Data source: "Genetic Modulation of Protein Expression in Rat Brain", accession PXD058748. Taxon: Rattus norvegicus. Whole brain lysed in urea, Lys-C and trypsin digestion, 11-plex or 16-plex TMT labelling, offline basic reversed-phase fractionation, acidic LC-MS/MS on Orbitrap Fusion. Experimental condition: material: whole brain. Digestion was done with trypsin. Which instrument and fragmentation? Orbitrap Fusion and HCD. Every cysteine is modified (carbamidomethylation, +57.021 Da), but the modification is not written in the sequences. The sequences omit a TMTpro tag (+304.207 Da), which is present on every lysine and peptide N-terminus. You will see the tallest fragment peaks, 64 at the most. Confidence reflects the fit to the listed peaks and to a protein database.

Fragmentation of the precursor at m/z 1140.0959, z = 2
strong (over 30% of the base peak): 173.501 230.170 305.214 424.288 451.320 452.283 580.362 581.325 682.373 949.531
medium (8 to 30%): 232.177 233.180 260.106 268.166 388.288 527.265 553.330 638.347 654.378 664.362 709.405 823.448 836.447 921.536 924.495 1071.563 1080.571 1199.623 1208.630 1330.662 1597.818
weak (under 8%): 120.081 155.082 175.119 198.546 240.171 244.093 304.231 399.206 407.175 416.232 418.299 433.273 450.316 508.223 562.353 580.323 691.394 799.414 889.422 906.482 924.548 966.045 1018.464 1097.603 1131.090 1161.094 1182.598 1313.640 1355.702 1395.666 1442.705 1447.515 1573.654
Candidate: FETPGIMQFTNEEK
Certainty: secure
Mods: only the fixed ones | Molecular formula: C90[13C]14H161N19[15N]4O31S | Theoretical neutral mass: 2278.1801 Da | Intensity explained: 80% | Bond coverage: 12 of 13 | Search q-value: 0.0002 | From protein: 2-oxoglutarate dehydrogenase complex component E1 (Ogdh, Q5XI78) | Position in protein: 238-251 | Neutral mass: 2278.177 Da | Order taken from the database: P4-G5
Interpreted peaks: 451.320: y1 | 580.362: y2 | 709.405: y3 | 823.448: y4 | 924.495: y5 | 1071.563: y6 | 1199.623: y7 | 1330.662: y8 | 1597.818: y11 | 799.414: y11^2 | 452.283: b1 | 581.325: b2 | 682.373: b3 | 836.447: b5 | 949.531: b6 | 1080.571: b7 | 1208.630: b8 | 1355.702: b9 | 562.353: y2-H2O | 691.394: y3-H2O | 906.482: y5-H2O | 1182.598: y7-NH3 | 1313.640: y8-NH3 | 664.362: b3-H2O | 424.288: a1 | 553.330: a2 | 654.378: a3 | 921.536: a6 | 1131.090: precursor-H2O^2 | 155.082: internal PG | 244.093: internal NE | 260.106: internal MQ | 268.166: internal PGI | 399.206: internal PGIM | 407.175: internal MQF | 508.223: internal MQFT | 527.265: internal PGIMQ | 120.081: imm(F) | 305.214: cleaved tag